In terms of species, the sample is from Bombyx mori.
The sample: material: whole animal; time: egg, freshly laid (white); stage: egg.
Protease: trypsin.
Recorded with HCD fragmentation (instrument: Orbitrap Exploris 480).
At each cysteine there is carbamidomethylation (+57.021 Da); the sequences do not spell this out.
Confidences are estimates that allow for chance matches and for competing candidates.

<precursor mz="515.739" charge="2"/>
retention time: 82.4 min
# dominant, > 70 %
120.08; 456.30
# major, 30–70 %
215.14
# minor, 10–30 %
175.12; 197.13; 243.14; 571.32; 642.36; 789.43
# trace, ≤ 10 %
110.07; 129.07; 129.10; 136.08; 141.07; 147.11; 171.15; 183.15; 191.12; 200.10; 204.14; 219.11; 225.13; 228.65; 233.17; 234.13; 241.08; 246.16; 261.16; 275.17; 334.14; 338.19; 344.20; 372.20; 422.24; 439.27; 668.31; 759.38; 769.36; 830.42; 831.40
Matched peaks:
ion	m/z
imm F	120.08
y1-H2O+	129.10
y1+	147.11
y2+	204.14
a2+	234.13
y3+	275.17
y4+	422.24
y6+	668.31
y7+	769.36
Peptide candidates:
#1 NFTDMFAGK (0.99)
Mods: none; Molecular formula: C46H67N11O14S; Calculated mass: 1029.4590 Da; Intensity explained: 26%; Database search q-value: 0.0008; Neutral mass: 1029.463 Da; Stretches of unproven order: N1-F2, D4-M5
Looks chimeric with: ELFADPIAR (2+, m/z 516.28): y1+ 175.12, b2+ 243.14, y2+ 246.16, y4+ 456.30, y5+ 571.32, y6+ 642.36, y7+ 789.43